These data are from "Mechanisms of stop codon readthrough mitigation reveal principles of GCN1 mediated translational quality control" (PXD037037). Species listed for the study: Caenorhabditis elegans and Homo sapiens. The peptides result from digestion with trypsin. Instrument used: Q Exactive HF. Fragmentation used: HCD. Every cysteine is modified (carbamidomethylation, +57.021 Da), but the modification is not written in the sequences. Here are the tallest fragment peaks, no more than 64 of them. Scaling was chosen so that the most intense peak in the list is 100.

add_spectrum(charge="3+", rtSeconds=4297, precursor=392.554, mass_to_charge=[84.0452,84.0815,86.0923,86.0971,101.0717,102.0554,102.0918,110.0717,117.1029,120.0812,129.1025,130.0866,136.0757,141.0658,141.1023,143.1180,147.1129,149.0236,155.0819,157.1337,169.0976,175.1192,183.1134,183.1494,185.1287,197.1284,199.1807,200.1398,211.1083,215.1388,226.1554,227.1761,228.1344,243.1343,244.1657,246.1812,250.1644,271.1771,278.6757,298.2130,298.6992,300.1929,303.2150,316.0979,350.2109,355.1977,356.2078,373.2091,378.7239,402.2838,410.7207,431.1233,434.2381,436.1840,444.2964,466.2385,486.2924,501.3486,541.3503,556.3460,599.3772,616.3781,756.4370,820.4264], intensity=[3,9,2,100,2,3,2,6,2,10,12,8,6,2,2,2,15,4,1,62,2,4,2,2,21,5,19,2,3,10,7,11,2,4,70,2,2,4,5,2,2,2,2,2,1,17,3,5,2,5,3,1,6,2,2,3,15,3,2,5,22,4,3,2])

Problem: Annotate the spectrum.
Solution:
86.10 imm. L/I
199.18 a(2)
147.11 y(1)
129.10 y(1)-H2O
227.18 b(2)
84.08 imm. K-NH3
130.09 y(1)-NH3
373.21 y(6)-H2O^2
402.28 y(3)
616.38 y(5)
756.44 y(7)-CH4SO
466.24 y(8)-H2O^2
84.05 imm. E-H2O
501.35 y(4)
410.72 y(7)^2
102.06 imm. E
303.22 y(2)
378.72 y(7)-CH4SO^2
820.43 y(7)

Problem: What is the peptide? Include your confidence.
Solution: ILEGM(+15.99)DVVRK (0.99)

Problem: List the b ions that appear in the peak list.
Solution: b2.

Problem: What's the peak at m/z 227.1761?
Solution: mz=227.1761; ion=b(2); description=the first 2 residues (IL), charge 1+

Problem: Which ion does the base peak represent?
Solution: The ion observed at m/z 86.0971 is imm. L/I. It represents the immonium ion of leucine or isoleucine.